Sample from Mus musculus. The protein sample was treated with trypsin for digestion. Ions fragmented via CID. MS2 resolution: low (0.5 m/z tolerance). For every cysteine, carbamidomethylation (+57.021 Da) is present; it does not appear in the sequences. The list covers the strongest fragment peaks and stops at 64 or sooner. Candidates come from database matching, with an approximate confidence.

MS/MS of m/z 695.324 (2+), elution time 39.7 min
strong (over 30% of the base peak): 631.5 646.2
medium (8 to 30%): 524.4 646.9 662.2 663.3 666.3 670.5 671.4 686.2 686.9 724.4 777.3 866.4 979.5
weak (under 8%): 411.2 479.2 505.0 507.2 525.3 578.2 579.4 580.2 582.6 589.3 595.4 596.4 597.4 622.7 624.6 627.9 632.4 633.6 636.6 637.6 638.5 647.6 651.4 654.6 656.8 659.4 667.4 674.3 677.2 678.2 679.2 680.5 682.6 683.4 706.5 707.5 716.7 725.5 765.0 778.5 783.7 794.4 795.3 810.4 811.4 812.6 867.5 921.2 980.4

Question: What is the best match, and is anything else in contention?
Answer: GAPNALAESPAS(+79.97)PK (confidence 98%)

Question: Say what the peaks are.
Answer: 579.4 is y5, 666.3 is y6, 795.3 is y7, 866.4 is y8, 631.5 is y12^2, 524.4 is b6, 595.4 is b7, 724.4 is b8, 811.4 is b9, 777.3 is y7-18, 507.2 is b6-17, 706.5 is b8-18, 794.4 is b9-17, 979.5 is y9 or b11, 646.2 is parent-98^2, 686.2 is parent-18^2, 525.3 is b6 isotope, 580.2 is y5 isotope, 596.4 is b7 isotope, 667.4 is y6 isotope, 725.5 is b8 isotope, 778.5 is y7-18 isotope, 812.6 is b9 isotope, 867.5 is y8 isotope